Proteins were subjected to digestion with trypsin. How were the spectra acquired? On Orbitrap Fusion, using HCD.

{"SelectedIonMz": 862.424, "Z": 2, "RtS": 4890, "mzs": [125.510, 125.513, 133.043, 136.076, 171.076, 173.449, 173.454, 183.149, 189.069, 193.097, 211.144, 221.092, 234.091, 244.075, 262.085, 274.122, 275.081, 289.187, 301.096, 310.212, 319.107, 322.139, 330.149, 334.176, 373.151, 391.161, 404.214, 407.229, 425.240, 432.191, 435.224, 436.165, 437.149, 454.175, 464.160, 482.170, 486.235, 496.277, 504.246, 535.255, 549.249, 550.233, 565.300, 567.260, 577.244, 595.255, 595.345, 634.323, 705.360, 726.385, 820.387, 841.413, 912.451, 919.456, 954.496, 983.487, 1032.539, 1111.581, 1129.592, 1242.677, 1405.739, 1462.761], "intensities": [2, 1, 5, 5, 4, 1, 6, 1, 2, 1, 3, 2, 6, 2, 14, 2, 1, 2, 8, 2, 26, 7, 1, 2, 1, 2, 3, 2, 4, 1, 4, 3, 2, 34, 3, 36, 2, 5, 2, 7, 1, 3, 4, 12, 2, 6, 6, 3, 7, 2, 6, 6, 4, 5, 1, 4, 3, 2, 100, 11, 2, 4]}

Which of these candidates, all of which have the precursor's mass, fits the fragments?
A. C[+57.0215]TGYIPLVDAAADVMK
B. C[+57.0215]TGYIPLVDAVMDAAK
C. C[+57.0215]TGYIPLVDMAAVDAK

Result: B, C[+57.0215]TGYIPLVDAVMDAAK. Ion types: b and y; matched: 14 for A, 17 for B and 13 for C.

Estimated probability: 0.99
Identified fragments: 1129.59 (y11); 482.17 (b4); 454.18 (a4); 319.11 (b3); 262.09 (b2); 567.26 (a5); 1242.68 (y12); 301.10 (b3-H2O); 322.14 (int TGY); 705.36 (y7); 535.26 (y5); 820.39 (y8); 595.35 (int PLVDAV); 595.26 (b5); 234.09 (a2); 496.28 (int PLVDA); 919.46 (y9); 136.08 (imm Y); 133.04 (a1); 435.22 (int TGYI); 1462.76 (y14); 425.24 (int PLVD); 565.30 (y11++); 634.32 (y6); 1032.54 (y10); 404.21 (y4); 464.16 (b4-H2O); 211.14 (int IP); 1111.58 (y11-H2O); 244.08 (b2-H2O); 577.24 (b5-H2O); 1405.74 (y13); 310.21 (int PLV); 221.09 (int GY); 289.19 (y3); 334.18 (int GYI); 183.15 (int IP-CO); 193.10 (int GY-CO)